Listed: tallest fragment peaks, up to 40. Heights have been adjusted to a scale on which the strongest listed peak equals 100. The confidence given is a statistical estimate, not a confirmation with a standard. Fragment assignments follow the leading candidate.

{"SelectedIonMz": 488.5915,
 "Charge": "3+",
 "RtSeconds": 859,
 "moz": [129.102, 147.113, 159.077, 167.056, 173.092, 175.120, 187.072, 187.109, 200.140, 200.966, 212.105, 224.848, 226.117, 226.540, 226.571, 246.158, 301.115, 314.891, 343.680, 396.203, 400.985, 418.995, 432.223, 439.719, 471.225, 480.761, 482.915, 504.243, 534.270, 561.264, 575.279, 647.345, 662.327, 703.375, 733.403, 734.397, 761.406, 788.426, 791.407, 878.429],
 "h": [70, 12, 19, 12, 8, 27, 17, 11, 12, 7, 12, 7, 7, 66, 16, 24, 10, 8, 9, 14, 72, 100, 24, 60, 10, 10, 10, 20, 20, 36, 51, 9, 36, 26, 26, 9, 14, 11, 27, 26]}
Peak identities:
y1: 175.120
y2: 246.158
y6-NH3 2+: 343.680
prec-NH3 3+: 482.915
y4: 504.243
b4: 534.270
y5: 575.279
b5: 662.327
y6: 703.375
a6: 733.403
b6: 761.406
Peptide: RFTEQVKAEEAR (0.99)
Molecular formula: C62H102N20O21 | Precursor error: -0.1 ppm | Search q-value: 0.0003 | Measured neutral mass: 1462.753 Da | Order not fixed by the main ion series: R1-E4

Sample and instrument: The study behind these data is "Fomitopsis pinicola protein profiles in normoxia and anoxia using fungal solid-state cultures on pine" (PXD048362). The sample analysed here came from Fomitopsis pinicola. Cleavage enzyme: trypsin. Spectrometer: Orbitrap Exploris 480.